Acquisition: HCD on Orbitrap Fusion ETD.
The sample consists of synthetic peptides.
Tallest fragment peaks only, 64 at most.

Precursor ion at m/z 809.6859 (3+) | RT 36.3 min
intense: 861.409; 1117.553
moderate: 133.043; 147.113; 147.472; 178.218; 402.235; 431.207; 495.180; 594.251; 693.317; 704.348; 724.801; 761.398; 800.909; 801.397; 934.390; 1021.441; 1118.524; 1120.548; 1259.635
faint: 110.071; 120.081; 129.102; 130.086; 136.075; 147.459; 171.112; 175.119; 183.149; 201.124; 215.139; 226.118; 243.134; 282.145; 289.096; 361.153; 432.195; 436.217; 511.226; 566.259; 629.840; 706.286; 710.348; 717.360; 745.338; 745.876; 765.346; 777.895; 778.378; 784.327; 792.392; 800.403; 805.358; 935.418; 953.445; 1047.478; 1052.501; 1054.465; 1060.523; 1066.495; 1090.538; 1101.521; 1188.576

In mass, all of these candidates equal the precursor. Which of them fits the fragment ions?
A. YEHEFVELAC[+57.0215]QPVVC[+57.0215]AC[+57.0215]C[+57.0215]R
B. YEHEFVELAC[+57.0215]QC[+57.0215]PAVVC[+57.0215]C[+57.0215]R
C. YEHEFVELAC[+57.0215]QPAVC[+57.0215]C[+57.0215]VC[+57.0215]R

Choose B, YEHEFVELAC[+57.0215]QC[+57.0215]PAVVC[+57.0215]C[+57.0215]R.

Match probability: 0.99
Matched peaks: 861.409 = y7+, 594.251 = y4+, 1118.524 = b9+, 1021.441 = y8+, 133.043 = imm C(cam), 934.390 = b7+, 693.317 = y5+, 495.180 = y3+, 431.207 = y7++, 175.119 = y1+, 136.075 = imm Y, 1047.478 = b8+, 706.286 = b5+, 1090.538 = a9+, 805.358 = b6+, 120.081 = imm F, 110.071 = imm H, 511.226 = y8++